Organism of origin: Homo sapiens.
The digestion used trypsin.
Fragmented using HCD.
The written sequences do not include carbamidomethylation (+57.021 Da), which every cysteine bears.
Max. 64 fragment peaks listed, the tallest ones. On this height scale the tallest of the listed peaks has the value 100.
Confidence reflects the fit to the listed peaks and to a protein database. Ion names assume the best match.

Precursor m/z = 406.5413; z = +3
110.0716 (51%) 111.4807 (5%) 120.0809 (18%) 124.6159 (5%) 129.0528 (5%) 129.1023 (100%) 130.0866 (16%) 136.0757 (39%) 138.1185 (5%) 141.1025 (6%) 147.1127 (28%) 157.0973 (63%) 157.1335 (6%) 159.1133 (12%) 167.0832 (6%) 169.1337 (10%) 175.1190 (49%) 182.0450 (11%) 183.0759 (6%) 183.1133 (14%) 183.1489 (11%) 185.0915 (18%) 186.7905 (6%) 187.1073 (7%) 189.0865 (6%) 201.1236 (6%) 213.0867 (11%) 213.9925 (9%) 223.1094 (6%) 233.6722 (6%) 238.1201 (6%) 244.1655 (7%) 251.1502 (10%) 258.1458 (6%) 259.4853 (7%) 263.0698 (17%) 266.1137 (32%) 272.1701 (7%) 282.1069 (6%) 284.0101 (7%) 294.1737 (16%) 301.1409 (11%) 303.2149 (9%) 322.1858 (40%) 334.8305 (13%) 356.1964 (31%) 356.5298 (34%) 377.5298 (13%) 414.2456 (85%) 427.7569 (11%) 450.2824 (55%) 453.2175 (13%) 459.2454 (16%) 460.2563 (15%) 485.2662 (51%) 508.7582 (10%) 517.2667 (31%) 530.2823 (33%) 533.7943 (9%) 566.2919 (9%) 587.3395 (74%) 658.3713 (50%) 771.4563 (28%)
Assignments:
y1	147.11
y2	303.21
y3	450.28
y4	587.34
y4++	294.17
y5	658.37
y6	771.46
y8++	517.27
y9+++	377.53
b2	185.09
y1-H2O	129.10
y1-NH3	130.09
y8-CH4SO++	485.27
y8-NH3++	508.76
b2-H2O	167.08
b3-H2O	282.11
a2	157.10
int LAH	322.19
immonium H	110.07
immonium F	120.08
Peptide matches:
#1 SPDM(ox)LAHFRK (near certain)
Modifications: oxidation on M4
Precursor error: -0.2 ppm
Explained intensity: 52%
Bond coverage: 8 of 9
From protein: AP-1 complex subunit gamma-1 (AP1G1, O43747)
Taxon: Homo sapiens
Stretches of unproven order: D3-M4